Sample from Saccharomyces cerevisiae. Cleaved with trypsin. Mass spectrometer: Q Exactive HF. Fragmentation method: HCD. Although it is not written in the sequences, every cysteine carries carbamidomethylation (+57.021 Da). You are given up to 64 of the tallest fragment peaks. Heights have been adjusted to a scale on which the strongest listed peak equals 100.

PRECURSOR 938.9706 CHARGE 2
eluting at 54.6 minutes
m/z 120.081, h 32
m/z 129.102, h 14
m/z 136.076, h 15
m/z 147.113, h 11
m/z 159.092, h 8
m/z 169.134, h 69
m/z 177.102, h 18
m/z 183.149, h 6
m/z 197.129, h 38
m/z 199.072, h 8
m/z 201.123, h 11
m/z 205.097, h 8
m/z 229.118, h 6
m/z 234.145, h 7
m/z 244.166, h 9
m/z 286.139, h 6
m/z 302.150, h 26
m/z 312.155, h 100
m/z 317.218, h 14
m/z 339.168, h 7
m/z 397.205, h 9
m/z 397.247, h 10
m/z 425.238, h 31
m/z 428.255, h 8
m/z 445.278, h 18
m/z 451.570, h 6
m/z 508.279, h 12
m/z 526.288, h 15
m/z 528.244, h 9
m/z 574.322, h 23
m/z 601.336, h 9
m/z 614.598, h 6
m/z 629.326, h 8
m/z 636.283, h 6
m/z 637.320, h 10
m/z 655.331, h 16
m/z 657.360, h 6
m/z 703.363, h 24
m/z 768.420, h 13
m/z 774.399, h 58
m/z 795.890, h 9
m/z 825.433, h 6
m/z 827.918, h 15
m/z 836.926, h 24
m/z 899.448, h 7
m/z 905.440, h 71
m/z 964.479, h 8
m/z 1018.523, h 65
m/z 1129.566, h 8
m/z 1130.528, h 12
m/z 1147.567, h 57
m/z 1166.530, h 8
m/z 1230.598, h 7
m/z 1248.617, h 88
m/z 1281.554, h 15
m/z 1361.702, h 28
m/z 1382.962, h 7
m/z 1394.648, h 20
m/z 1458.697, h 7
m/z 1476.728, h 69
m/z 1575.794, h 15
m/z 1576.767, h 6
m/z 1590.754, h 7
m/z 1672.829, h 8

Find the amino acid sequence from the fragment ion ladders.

The precursor ion at m/z 938.9706 carries charge 2+, so its neutral mass is 1875.927 Da.

y series | from C-terminus | start H2O + H+ (19.018):
y1 147.113: +128.095 = K
y3 317.218: +170.105 = possibly A + V, or G + L/I
y4 445.278: +128.060 = Q
y5 574.322: +129.044 = E
y6 703.363: +129.041 = E
y7 774.399: +71.036 = A
y8 905.440: +131.041 = M
y9 1018.523: +113.083 = L/I
y10 1147.567: +129.044 = E
y11 1248.617: +101.050 = T
y12 1361.702: +113.085 = L/I
y13 1476.728: +115.026 = D
y14 1575.794: +99.066 = V
From the final y ion to the whole peptide (MH+): 301.14 = a gap (residues unknown)

With a proton (1.007) as the starting point, the b ladder from the N-terminus reads:
b2 205.097: +204.090 = possibly F + G
b3 302.150: +97.053 = P
b? 629.326: +327.176 = a gap (residues unknown)

Combined: [204.090 Da]PVDLTELMAEEQ[170.105 Da]K. These steps give only the mass of each gap. L is written for L/I.

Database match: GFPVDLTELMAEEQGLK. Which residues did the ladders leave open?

204.090 = GF (calculated 204.090)
170.105 = GL (calculated 170.106)
Total: 1875.929 Da calculated, 1875.927 Da from the precursor.

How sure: 0.99
Identified fragments:
120.081  imm(F)
129.102  y1-H2O
147.113  y1
169.134  int PV-CO
177.102  a2
197.129  int PV
201.123  int DL-CO
205.097  b2
229.118  int DL
302.150  b3
312.155  int PVD
317.218  y3
425.238  int PVDL
428.255  y4-NH3
445.278  y4
526.288  int PVDLT
574.322  y5
601.336  a6
629.326  b6
655.331  int PVDLTE
703.363  y6
774.399  y7
827.918  y15-H2O++
836.926  y15++
905.440  y8
1018.523  y9
1129.566  y10-H2O
1147.567  y10
1230.598  y11-H2O
1248.617  y11
1361.702  y12
1476.728  y13
1575.794  y14